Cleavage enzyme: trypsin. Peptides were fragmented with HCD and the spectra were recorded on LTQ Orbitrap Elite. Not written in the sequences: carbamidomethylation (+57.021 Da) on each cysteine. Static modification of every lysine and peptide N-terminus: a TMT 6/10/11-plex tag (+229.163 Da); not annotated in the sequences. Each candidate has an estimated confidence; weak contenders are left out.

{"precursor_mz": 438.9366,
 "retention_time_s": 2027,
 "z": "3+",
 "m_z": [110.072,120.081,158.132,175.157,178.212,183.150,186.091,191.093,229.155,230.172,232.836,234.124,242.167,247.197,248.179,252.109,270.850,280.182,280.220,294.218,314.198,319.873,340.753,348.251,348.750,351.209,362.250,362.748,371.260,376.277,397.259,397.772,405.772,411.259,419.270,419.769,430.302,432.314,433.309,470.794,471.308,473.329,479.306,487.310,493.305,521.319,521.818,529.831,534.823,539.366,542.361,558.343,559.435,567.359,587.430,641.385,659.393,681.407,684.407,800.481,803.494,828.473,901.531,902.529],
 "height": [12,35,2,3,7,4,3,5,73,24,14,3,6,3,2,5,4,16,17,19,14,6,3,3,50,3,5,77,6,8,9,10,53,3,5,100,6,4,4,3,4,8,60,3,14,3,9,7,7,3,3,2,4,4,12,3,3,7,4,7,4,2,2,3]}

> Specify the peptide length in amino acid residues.
The peptide is 7 residues long.

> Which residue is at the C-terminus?
Leucine or isoleucine, symbol L/I.

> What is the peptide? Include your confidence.
* KHNFTPL, probability 0.85
* other, probability 0.15

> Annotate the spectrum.
110.072  immonium H
120.081  immonium F
229.155  y_2
230.172  cleaved tag
252.109  HN internal
294.218  b_1²⁺
362.748  b_2²⁺
411.259  b_3-NH3²⁺
419.769  b_3²⁺
493.305  b_4²⁺
534.823  b_5-H2O²⁺
559.435  a_1
587.430  b_1

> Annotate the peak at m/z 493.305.
The ion b_4²⁺ accounts for m/z 493.305: the first 4 residues (KHNF), charge 2+.

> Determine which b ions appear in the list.
b1, b2, b3 and b4.

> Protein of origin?
3-ketoacyl-CoA thiolase, mitochondrial (Acaa2, Q8BWT1), residues 270 to 276.